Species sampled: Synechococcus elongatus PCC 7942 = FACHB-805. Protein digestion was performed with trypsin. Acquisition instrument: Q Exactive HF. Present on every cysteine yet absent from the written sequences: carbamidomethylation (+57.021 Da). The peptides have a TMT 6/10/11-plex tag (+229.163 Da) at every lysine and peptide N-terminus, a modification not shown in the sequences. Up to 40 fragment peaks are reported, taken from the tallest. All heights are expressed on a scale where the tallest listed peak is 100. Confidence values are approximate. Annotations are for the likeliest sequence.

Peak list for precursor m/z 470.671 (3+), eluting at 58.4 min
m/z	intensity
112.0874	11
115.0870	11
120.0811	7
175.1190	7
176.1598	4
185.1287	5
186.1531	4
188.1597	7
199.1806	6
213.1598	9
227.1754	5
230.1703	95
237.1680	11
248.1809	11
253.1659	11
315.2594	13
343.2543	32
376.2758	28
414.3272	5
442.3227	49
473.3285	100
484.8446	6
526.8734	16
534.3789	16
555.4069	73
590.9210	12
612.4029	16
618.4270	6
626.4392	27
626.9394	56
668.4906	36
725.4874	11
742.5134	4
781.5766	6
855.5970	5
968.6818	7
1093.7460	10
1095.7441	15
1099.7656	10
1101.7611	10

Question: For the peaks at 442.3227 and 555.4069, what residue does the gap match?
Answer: The distance between the peaks is 113.0842, which fits the residue mass of leucine or isoleucine (L/I), 113.0841.

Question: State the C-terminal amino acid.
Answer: Lysine, K.

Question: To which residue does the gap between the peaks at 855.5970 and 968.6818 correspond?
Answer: The match is leucine or isoleucine (L/I): gap 113.0848, residue mass 113.0841.

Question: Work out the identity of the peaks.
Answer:
376.2758	y1
473.3285	y2
237.1680	y2++
742.5134	y4
855.5970	y5
968.6818	y6
484.8446	y6++
534.3789	y7++
343.2543	b1
442.3227	b2
555.4069	b3
668.4906	b4
781.5766	b5
612.4029	y3-NH3
725.4874	y4-NH3
315.2594	a1
414.3272	a2
199.1806	int(LI-CO)
213.1598	int(VL)
227.1754	int(LI)
112.0874	immonium R-NH3
230.1703	intact tag

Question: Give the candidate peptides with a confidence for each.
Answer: LVLILRPK - 0.99

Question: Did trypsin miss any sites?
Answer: Count: 0.

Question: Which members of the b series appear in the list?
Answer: b1, b2, b3, b4 and b5.

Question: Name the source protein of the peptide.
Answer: RuBisCO accumulation factor 1 (raf1, Q31Q05), residues 333 to 340 (not unique: other genes encoding it, 1).